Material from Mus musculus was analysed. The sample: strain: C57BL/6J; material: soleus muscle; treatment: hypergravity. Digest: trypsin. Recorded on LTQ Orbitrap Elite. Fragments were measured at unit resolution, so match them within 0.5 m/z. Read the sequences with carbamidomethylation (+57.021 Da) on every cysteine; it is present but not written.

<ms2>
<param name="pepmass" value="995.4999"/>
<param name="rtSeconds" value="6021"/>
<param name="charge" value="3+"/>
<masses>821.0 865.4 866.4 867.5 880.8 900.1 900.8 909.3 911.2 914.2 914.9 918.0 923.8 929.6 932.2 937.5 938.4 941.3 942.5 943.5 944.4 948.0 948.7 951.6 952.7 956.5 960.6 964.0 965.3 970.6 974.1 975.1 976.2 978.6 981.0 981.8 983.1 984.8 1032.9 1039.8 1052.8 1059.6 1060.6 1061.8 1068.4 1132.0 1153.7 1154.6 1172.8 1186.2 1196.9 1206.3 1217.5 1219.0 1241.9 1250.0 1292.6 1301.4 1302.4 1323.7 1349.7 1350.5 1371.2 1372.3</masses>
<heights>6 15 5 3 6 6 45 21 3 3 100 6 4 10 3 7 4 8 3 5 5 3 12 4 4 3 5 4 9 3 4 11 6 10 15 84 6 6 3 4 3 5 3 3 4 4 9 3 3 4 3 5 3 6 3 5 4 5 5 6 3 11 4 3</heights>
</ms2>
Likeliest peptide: none found